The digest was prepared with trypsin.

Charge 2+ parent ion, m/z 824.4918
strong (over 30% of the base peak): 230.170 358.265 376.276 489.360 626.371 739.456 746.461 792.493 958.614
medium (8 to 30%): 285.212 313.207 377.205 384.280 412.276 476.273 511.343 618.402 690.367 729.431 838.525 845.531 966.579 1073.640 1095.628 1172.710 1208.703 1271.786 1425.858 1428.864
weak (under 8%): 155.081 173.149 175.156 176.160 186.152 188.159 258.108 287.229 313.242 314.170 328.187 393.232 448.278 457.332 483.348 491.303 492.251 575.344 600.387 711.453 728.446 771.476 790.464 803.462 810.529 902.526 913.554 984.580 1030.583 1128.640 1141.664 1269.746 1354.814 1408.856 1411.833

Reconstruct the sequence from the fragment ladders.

Precursor: m/z 824.4918; charge: 2+; neutral mass: 1646.969 Da.

The y ladder begins at 19.018 (water plus a proton) and is read from the C-terminus:
y1 376.276: +357.258 = K(+229.16)
y2 489.360: +113.084 = L/I
y3 618.402: +129.042 = E
y4 746.461: +128.059 = Q
y5 845.531: +99.070 = V
y6 958.614: +113.083 = L/I
y7 1073.640: +115.026 = D
y8 1172.710: +99.070 = V
y9 1271.786: +99.076 = V
Between the last y ion and the whole peptide (MH+): 376.19 = M(+15.99) with the terminal +229.16

b series, reading in from the N-terminus, initial value a proton (1.007):
b1 377.205: +376.198 = M(+15.99) with the terminal +229.16
b2 476.273: +99.068 = V
b3 575.344: +99.071 = V
b4 690.367: +115.023 = D
b5 803.462: +113.095 = L/I
b6 902.526: +99.064 = V
b7 1030.583: +128.057 = Q
From the end of the b ladder to the whole peptide (MH+, less water): 599.38 = an unread stretch

The spectrum is assigned to [TMT6plex]-M[Oxidation]VVDIVQELK[TMT6plex], calculated mass 1646.968 Da. These steps cannot tell L from I.

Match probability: 0.99
Annotated peaks: 230.170 [cleaved tag] | 314.170 [int. VVD] | 328.187 [int. VDI] | 358.265 [y1-H2O] | 376.276 [y1] | 377.205 [b1] | 412.276 [b2-CH4SO] | 448.278 [a2] | 476.273 [b2] | 489.360 [y2] | 511.343 [b3-CH4SO] | 575.344 [b3] | 600.387 [y3-H2O] | 618.402 [y3] | 626.371 [b4-CH4SO] | 690.367 [b4] | 728.446 [y4-H2O] | 729.431 [y4-NH3] | 739.456 [b5-CH4SO] | 746.461 [y4] | 792.493 [parent-CH4SO++] | 803.462 [b5] | 838.525 [b6-CH4SO] | 845.531 [y5] | 902.526 [b6] | 958.614 [y6] | 966.579 [b7-CH4SO] | 1030.583 [b7] | 1073.640 [y7] | 1095.628 [b8-CH4SO] | 1172.710 [y8] | 1208.703 [b9-CH4SO] | 1271.786 [y9]